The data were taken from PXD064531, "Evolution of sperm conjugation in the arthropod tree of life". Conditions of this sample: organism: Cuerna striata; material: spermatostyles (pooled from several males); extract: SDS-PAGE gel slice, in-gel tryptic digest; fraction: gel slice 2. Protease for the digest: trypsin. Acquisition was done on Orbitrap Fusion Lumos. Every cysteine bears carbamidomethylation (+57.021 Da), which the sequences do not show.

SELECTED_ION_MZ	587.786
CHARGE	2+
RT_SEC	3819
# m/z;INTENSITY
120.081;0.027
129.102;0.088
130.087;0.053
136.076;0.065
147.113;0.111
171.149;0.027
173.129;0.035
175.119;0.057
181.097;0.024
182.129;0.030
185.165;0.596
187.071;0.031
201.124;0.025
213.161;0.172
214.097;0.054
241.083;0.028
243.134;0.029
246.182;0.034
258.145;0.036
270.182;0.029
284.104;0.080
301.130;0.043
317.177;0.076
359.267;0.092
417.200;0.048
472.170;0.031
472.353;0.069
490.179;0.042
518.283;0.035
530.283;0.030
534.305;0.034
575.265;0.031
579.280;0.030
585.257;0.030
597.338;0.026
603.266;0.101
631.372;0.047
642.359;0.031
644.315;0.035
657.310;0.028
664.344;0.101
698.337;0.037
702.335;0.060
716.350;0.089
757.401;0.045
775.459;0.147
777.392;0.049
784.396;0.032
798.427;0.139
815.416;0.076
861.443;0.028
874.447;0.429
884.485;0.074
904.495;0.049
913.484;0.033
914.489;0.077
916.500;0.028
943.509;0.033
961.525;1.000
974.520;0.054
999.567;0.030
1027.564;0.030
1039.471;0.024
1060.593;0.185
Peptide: WNPNEVRPY
Probability: 30%
Assignments: y4+ at 534.305, y6+ at 777.392, y7+ at 874.447, b2+ at 301.130, b2-NH3+ at 284.104, prec-NH3++ at 579.280, immonium Y at 136.076